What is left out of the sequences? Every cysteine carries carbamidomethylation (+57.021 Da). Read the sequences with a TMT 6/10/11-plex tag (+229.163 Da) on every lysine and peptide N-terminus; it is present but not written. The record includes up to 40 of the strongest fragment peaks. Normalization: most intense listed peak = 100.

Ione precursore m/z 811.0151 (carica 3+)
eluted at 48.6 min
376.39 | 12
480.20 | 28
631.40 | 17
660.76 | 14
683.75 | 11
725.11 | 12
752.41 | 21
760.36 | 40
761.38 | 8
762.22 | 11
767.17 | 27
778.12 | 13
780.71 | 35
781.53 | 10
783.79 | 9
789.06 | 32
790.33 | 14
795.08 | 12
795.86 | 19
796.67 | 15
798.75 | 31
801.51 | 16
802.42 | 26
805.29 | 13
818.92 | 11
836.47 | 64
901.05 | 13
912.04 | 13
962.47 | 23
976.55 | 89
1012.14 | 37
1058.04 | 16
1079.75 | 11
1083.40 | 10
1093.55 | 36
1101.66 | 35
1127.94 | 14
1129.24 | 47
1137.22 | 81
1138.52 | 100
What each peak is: none
Assignment: no reliable match

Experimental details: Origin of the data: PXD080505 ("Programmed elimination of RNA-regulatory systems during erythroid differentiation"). The study covers Homo sapiens and Mus musculus. The sample: material: sorted blood reticulocytes; method: TMT multiplexed, SPS-MS3 with FAIMS; fraction: BPRP fraction 01. Enzymatic digestion was performed using trypsin. Fragmentation = CID. Fragments were measured at unit resolution, so match them within 0.5 m/z.